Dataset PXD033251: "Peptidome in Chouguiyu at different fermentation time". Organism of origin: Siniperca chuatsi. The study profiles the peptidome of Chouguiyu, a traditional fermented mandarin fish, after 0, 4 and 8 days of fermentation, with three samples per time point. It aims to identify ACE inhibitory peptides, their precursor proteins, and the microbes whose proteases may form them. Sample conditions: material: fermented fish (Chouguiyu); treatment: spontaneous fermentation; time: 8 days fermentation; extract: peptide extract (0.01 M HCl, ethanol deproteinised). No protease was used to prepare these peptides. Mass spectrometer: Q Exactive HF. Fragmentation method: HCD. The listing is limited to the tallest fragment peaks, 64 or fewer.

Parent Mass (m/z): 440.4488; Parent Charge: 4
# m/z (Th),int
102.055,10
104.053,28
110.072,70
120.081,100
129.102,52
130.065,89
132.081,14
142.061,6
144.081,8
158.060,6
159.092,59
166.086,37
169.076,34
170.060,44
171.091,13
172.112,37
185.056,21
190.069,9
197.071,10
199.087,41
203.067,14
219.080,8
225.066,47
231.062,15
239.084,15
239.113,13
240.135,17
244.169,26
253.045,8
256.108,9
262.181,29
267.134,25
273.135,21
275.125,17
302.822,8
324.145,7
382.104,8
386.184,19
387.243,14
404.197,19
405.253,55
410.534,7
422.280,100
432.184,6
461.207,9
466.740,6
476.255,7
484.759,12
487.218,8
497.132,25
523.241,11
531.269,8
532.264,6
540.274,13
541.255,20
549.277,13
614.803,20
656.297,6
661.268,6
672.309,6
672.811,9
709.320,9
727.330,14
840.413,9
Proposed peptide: NWDDMEKIWHHTF (99%)
Mods: none; Explained intensity: 38%; Bond coverage: 10 of 12; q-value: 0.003; Neutral mass: 1757.766 Da; Residues the ladder does not order: N1-D3
Matched peaks:
* 166.09 = y1
* 267.13 = y2
* 404.20 = y3
* 541.26 = y4
* 727.33 = y5
* 840.41 = y6
* 484.76 = y7++
* 549.28 = y8++
* 614.80 = y9++
* 672.31 = y10++
* 386.18 = y3-H2O
* 523.24 = y4-H2O
* 709.32 = y5-H2O
* 540.27 = y8-H2O++
* 273.14 = a2
* 461.21 = int. WHH
* 102.06 = immonium E
* 104.05 = immonium M
* 110.07 = immonium H
* 120.08 = immonium F
* 159.09 = immonium W
* 672.81 = y10++ 13C